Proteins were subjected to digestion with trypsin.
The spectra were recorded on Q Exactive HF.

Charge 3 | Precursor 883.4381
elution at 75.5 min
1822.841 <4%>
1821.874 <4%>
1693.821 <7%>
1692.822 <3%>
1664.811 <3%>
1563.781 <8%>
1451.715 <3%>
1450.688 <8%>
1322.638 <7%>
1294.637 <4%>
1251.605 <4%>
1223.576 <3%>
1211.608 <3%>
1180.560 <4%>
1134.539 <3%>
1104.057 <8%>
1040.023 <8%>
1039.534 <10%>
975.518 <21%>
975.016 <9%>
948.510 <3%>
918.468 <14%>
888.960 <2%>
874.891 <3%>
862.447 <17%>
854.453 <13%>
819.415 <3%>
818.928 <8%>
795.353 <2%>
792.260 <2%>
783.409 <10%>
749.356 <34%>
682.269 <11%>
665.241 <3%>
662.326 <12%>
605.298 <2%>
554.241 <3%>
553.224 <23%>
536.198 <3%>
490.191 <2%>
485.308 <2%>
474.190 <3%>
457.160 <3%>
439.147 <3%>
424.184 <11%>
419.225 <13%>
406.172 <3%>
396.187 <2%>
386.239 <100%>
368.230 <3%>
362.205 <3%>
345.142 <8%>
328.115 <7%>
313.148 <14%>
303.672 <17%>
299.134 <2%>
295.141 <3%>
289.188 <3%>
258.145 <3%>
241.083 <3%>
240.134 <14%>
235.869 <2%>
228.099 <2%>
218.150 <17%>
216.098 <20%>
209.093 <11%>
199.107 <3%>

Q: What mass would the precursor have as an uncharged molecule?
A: Neutral mass: 2647.292 Da; formula: (m/z − 1.00728) × 3.

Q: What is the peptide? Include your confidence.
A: EPSQEELQAAFQRGEFSQTVPAAK (99%)

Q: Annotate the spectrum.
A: y2 = 218.150, y3 = 289.188, y4 = 386.239, y5 = 485.308, y9 = 948.510, y14^2 = 783.409, y15^2 = 818.928, y16^2 = 854.453, y17^2 = 918.468, y18^2 = 975.016, y19^2 = 1039.534, y20^2 = 1104.057, y22^2 = 1211.608, b21^2 = 1180.560, b23^2 = 1251.605, y4-18 = 368.230, b2-18 = 209.093, b4-18 = 424.184, b5-18 = 553.224, b6-18 = 682.269, b7-18 = 795.353, b13-17^2 = 749.356, a2 = 199.107, int SQ = 216.098, int PAA = 240.134, int PSQ-18 = 295.141, int PSQ = 313.148, int SQE = 345.142, y18^2 M+1 = 975.518